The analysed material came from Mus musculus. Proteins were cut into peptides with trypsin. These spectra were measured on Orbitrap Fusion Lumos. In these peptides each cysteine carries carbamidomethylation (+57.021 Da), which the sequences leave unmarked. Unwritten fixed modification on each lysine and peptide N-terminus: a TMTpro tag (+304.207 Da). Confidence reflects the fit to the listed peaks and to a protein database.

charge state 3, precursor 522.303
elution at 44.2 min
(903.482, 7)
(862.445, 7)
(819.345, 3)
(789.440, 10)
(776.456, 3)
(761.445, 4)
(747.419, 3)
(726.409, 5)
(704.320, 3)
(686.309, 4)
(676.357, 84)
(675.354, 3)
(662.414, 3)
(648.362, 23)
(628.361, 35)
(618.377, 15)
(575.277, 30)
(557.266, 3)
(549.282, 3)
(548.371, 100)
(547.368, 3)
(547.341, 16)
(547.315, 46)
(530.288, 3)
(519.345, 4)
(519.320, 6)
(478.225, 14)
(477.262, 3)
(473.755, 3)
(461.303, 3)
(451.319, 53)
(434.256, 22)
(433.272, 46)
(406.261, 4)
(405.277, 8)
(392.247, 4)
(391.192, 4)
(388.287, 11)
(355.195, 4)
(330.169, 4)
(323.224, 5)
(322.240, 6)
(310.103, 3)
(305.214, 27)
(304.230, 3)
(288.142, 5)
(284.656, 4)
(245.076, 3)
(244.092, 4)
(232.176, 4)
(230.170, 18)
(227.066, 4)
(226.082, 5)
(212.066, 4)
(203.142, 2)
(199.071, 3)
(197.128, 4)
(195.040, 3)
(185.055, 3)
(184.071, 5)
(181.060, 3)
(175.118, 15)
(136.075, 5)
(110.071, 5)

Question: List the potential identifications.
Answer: QNEINNPK
Chance of being right: 0.99
Lower-ranked matches: -

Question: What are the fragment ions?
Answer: y1 451.32, y2 548.37, y3 662.41, y4 776.46, b1 433.27, b2 547.32, b3 676.36, b4 789.44, b5 903.48, b2-NH3 530.29, a1 405.28, a2 519.32, a3 648.36, a4 761.45, int(NE-H2O) 226.08, int(NE) 244.09, tag ion 305.21

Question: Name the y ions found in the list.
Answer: y1, y2, y3 and y4.

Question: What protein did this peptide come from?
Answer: Splicing factor 3A subunit 1 (Sf3a1, Q8K4Z5), residues 73 to 80.